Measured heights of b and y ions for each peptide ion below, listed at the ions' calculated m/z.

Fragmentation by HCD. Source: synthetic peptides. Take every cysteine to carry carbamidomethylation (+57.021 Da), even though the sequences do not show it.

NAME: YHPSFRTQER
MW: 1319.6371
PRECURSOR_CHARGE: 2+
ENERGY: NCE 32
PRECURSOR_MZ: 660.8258
mass/charge	rel_int	assignment
175.1190	353	y1
301.1295	999	b2
304.1616	20	y2
510.7647	717	y8++
533.2678	41	y4
579.2941	168	y9++
788.3839	30	b6
1020.5221	354	y8
1146.5327	186	b9
$$$$

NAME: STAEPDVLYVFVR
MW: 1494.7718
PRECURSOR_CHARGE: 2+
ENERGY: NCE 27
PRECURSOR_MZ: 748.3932
mass/charge	rel_int	assignment
175.1190	22	y1
189.0870	67	b2
260.1241	94	b3
274.1874	14	y2
389.1667	153	b4
421.2558	60	y3
486.2195	3	b5
520.3242	60	y4
554.3135	273	y9++
618.8348	8	y10++
683.3875	132	y5
700.3148	16	b7
704.8772	2	y12++
796.4716	130	y6
813.3989	7	b8
895.5400	71	y7
976.4622	5	b9
1010.5670	47	y8
1075.5306	5	b10
1107.6198	999	y9
1236.6624	62	y10
1307.6995	68	y11
$$$$

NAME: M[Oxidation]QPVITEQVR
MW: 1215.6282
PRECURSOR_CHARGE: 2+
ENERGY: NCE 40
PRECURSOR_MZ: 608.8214
mass/charge	rel_int	assignment
175.1190	180	y1
274.1874	33	y2
276.1013	172	b2
373.1540	12	b3
402.2459	120	y3
471.2744	6	y8++
531.2885	66	y4
632.3362	303	y5
745.4203	401	y6
844.4887	168	y7
941.5414	999	y8
1069.6000	16	y9
$$$$

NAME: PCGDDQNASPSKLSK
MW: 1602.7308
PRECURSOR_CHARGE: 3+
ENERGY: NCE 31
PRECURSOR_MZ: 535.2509
mass/charge	rel_int	assignment
147.1128	103	y1
234.1448	76	y2
258.0907	113	b2
330.2080	299	y6++
347.2289	57	y3
373.7240	145	y7++
409.2425	53	y8++
430.1391	235	b4
545.1660	274	b5
562.3559	63	y5
659.4086	999	y6
673.2246	311	b6
673.8309	110	y13++
685.8039	64	b13++
746.4407	551	y7
753.8463	231	y14++
787.2675	372	b7
817.4778	147	y8
858.3047	64	b8
931.5208	65	y9
$$$$

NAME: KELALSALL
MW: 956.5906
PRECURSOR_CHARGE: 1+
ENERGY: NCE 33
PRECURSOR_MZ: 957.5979
mass/charge	rel_int	assignment
245.1860	72	y2
258.1448	370	b2
316.2231	14	y3
371.2289	543	b3
403.2551	20	y4
442.2660	761	b4
516.3392	18	y5
555.3501	908	b5
587.3763	15	y6
642.3821	457	b6
700.4603	16	y7
713.4192	999	b7
826.5033	763	b8
$$$$

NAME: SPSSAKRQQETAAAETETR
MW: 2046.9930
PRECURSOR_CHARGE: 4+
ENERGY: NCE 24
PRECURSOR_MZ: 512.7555
mass/charge	rel_int	assignment
175.1190	49	y1
185.0921	47	b2
253.6321	166	y4++
272.1241	20	b3
276.1666	187	y2
318.1534	21	y5++
353.6719	58	y6++
389.1905	17	y7++
400.8704	29	b11+++
405.2092	247	y3
424.5495	52	b12+++
430.1932	8	b5
448.2285	134	b13+++
471.9075	78	b14+++
506.2569	769	y4
514.9218	43	b15+++
548.6043	29	b16+++
550.2782	22	b10++
600.8020	48	b11++
621.9767	16	y17+++
635.2995	252	y5
636.3206	478	b12++
654.3276	10	y18+++
671.8391	999	b13++
706.3366	84	y6
707.3577	883	b14++
771.8790	336	b15++
777.3737	15	y7
822.4028	31	b16++
$$$$

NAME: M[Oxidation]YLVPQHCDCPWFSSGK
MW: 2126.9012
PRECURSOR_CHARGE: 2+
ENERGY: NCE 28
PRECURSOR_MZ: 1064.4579
mass/charge	rel_int	assignment
204.1343	45	y2
291.1663	107	y3
311.1060	364	b2
378.1983	175	y4
424.1901	999	b3
523.2585	299	b4
525.2667	176	y5
690.7766	39	y11++
803.3323	912	y13++
808.3988	194	y7
852.8665	146	y14++
909.4085	43	y15++
968.4294	210	y8
1243.4871	36	y10
1320.5170	56	b10
1380.5460	141	y11
1605.6573	577	y13
$$$$

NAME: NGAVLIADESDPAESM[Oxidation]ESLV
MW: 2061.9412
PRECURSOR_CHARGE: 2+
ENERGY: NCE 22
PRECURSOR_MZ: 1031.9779
mass/charge	rel_int	assignment
231.1703	79	y2
243.1088	242	b3
318.2024	59	y3
342.1772	340	b4
455.2613	445	b5
568.3453	654	b6
639.3824	262	b7
681.3124	186	y6
754.4094	205	b8
810.3550	71	y7
883.4520	172	b9
970.4840	146	b10
978.4448	674	y9
1085.5110	999	b11
1093.4718	115	y10
1180.5038	80	y11
1253.6008	166	b13
1382.6434	612	b14
1424.5734	90	y13
1469.6754	96	b15
1495.6105	372	y14
1608.6946	143	y15
1616.7108	63	b16
1721.7786	106	y16
1745.7534	122	b17
$$$$

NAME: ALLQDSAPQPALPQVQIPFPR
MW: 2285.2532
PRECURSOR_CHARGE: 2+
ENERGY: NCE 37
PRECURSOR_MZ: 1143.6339
mass/charge	rel_int	assignment
175.1190	92	y1
185.1284	214	b2
272.1717	182	y2
298.2125	100	b3
419.2401	23	y3
426.2711	16	b4
516.2929	741	y4
541.2980	47	b5
628.3301	39	b6
629.3770	121	y5
699.3672	38	b7
757.4355	106	y6
856.5040	87	y7
924.4785	14	b9
984.5625	34	y8
1081.6152	999	y9
1092.5684	16	b11
1194.6993	130	y10
1265.7365	45	y11
1362.7892	629	y12
1490.8478	34	y13
1587.9005	797	y14
1658.9377	53	y15
1745.9697	44	y16
1860.9967	30	y17
$$$$

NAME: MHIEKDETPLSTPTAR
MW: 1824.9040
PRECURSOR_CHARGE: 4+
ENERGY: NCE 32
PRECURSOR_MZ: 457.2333
mass/charge	rel_int	assignment
175.1190	201	y1
222.6319	490	y4++
246.1561	100	y2
269.1067	478	b2
273.1557	28	y5++
347.2037	371	y3
377.6812	25	b6++
382.1907	134	b3
421.7402	14	y8++
442.2025	18	b7++
444.2565	999	y4
492.7264	164	b8++
511.2333	79	b4
541.2527	147	b9++
545.3042	46	y5
594.2988	11	y11++
597.7948	34	b10++
632.3362	125	y6
639.3283	22	b5
641.3108	23	b11++
745.4203	39	y7
754.3552	14	b6
883.3978	15	b7
984.4455	64	b8
$$$$

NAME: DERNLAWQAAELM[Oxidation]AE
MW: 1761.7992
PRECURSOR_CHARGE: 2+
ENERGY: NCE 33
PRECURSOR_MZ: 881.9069
mass/charge	rel_int	assignment
148.0604	215	y1
219.0975	190	y2
245.0768	28	b2
366.1329	544	y3
401.1779	97	b3
479.2170	219	y4
507.2436	269	b8++
515.2208	131	b4
542.7621	701	b9++
578.2807	302	b10++
628.3049	276	b5
642.8020	222	b11++
699.3420	898	b6
699.3441	898	b12++
885.4213	618	b7
1013.4799	584	b8
1084.5171	493	b9
1155.5542	536	b10
1284.5967	999	b11
1397.6808	278	b12
$$$$

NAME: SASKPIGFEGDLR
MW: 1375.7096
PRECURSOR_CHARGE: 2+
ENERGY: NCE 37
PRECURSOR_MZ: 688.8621
mass/charge	rel_int	assignment
159.0764	110	b2
175.1190	126	y1
246.1084	36	b3
288.2030	838	y2
374.2034	8	b4
403.2299	8	y3
460.2514	94	y4
471.2562	24	b5
502.2640	45	y9++
566.3115	22	y10++
584.3402	6	b6
589.2940	32	y5
609.8275	3	y11++
736.3624	39	y6
793.3839	266	y7
906.4680	120	y8
917.4727	3	b9
1003.5208	999	y9
1089.5211	6	b11
1131.6157	17	y10
1218.6477	18	y11
$$$$